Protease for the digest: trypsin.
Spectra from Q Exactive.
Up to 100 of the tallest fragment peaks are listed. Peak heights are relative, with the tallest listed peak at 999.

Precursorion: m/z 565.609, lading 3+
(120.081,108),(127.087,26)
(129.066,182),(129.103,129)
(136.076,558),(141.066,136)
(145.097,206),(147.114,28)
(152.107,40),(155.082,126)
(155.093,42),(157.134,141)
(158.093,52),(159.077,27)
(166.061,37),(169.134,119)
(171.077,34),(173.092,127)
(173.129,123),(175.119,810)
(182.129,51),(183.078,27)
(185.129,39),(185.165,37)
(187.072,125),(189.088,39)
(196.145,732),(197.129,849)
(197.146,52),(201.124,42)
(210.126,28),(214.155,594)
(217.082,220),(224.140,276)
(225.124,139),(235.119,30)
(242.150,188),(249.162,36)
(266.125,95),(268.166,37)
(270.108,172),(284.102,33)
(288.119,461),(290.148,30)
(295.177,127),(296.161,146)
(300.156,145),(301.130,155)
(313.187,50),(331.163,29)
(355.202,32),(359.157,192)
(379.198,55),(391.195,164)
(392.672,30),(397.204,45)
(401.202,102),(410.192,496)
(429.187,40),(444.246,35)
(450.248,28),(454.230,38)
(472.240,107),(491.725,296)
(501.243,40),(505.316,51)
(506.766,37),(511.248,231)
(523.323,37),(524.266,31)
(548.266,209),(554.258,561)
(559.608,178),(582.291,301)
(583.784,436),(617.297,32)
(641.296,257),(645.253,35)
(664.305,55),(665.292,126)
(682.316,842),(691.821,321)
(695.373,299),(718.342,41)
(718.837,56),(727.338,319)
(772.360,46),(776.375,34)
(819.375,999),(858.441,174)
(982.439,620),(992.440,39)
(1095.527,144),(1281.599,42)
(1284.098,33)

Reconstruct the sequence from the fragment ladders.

The 3+ precursor at m/z 565.609 corresponds to a neutral mass of 1693.805 Da.

Reading from the C-terminal end, the y series starts at water plus a proton (19.018):
y1 175.119: +156.101 = R
y2 290.148: +115.029 = D
y3 391.195: +101.047 = T
y4 554.258: +163.063 = Y
y5 682.316: +128.058 = Q
y6 819.375: +137.059 = H
y7 982.439: +163.064 = Y
y8 1095.527: +113.088 = L/I
y 1281.599: +186.072 = a gap (could be W, or A + D, or E + G, in either order)
The gap from the last y ion to the whole peptide (MH+) is 413.21, which corresponds to residues left unassigned

b ions, from the N-terminus, starting at a proton (1.007):
b2 242.150: +241.143 = a gap (could be L/I + Q, in either order)
b3 313.187: +71.037 = A

Across the two ladders, b 313.187 to the complement of y 1281.599: 101.03 = T

From these steps alone: <241.143>AT<186.072>LYHQYTDR. I and L are not distinguished.

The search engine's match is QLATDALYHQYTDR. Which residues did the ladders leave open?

QL accounts for the 241.143 gap (calc. 241.143).
DA accounts for the 186.072 gap (calc. 186.064).
Calculated mass 1693.806 Da; observed 1693.805 Da.

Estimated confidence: very strong, 99%
Interpreted peaks: 819.375 (y6) | 682.316 (y5) | 175.119 (y1) | 982.439 (y7) | 214.155 (a2) | 554.258 (y4) | 136.076 (imm. Y) | 410.192 (y6++) | 288.119 (internal-ATD) | 583.784 (y9++) | 691.821 (y11++) | 727.338 (y12++) | 582.291 (b6-H2O) | 695.373 (b7-H2O) | 491.725 (y7++) | 224.140 (b2-H2O) | 641.296 (y10++) | 511.248 (b5-H2O) | 217.082 (internal-TD) | 548.266 (y8++) | 145.097 (internal-AT-CO) | 359.157 (internal-ATDA) | 242.150 (b2) | 559.608 (precursor-H2O+++) | 858.441 (b8-H2O) | 270.108 (internal-ATD-H2O) | 391.195 (y3) | 301.130 (internal-YH) | 296.161 (b3-NH3) | 300.156 (internal-DAL) | 1095.527 (y8) | 157.134 (internal-LA-CO) | 225.124 (b2-NH3) | 295.177 (b3-H2O) | 173.092 (internal-AT) | 155.082 (internal-AT-H2O) | 665.292 (y5-NH3) | 187.072 (internal-DA) | 401.202 (internal-LATD) | 266.125 (internal-HQ) | 718.837 (y12-H2O++ 13C) | 664.305 (y5-H2O) | 158.093 (y1-NH3) | 313.187 (b3) | 397.204 (b4-NH3) | 1281.599 (y10) | 718.342 (y12-H2O++) | 429.187 (internal-YHQ) | 185.129 (internal-LA) | 189.088 (internal-TD-CO) | 290.148 (y2) | 159.077 (internal-DA-CO)